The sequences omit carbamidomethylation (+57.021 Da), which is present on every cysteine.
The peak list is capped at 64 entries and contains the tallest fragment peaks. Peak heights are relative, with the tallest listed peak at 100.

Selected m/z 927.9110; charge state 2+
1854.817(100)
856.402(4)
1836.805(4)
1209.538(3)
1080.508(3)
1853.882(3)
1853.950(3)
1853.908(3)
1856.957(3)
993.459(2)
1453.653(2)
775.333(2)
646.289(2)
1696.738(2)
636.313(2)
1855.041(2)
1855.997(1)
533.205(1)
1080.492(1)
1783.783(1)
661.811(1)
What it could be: {"ASQDMIESHGYGMSSVR": "firm, 99%"}
Calculated mass: 1853.8036 Da
Mass error: +2.1 ppm
Protein match: 2-amino-3-ketobutyrate coenzyme A ligase (kbl, A0A3M7TGQ2)
Organism: Chryseobacterium nematophagum
Observed mass: 1853.807 Da
Order not shown by the fragments: Q3-D4, G10-Y11, G12-R17
Ions assigned:
  636.313 y6
  856.402 y8
  993.459 y9
  1080.492 y10
  1209.538 y11
  661.811 y12(2+)
  1453.653 y13
  1696.738 y15
  1783.783 y16
  533.205 b5
  646.289 b6
  775.333 b7
  1854.817 precursor

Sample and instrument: The sample analysed here came from Chryseobacterium nematophagum. The sample: material: culture supernatant (secreted proteins); time: overnight culture; extract: TCA precipitation. enzyme=trypsin. These spectra were measured on timsTOF HT.